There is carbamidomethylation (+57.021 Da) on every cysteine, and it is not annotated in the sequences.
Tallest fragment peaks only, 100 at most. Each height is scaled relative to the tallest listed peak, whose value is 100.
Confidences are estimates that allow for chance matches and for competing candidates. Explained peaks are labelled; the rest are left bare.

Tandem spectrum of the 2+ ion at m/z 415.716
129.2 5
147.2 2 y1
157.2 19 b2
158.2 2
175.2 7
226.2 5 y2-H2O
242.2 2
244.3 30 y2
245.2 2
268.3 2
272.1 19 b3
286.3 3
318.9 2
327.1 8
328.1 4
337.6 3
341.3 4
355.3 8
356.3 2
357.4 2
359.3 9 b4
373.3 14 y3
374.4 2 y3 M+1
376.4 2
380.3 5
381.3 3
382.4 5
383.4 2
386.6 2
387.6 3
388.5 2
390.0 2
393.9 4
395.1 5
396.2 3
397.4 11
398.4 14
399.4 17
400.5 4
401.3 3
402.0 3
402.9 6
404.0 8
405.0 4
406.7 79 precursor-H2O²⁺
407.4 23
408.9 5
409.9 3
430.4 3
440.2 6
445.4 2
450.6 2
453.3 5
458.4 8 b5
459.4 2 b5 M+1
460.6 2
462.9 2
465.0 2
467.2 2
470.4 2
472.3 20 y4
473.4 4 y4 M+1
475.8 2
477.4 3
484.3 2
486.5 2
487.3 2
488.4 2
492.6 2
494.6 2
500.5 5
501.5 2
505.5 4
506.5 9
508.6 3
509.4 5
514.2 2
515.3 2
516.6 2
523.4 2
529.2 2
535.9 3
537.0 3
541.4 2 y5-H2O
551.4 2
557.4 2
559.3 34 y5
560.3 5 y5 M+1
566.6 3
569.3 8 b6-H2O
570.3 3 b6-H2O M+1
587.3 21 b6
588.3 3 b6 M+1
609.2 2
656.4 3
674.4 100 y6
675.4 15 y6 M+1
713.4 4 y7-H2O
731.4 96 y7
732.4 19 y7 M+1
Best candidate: VGDSVEPK (confidence 0.99)
Modified residues: none
Formula: C35H59N9O14
Share of listed intensity explained: 64%

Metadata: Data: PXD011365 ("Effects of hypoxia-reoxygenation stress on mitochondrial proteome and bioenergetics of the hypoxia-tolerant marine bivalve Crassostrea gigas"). Derived from Magallana gigas. The peptides come from proteins digested with trypsin. MS2 resolution: low (0.5 m/z tolerance).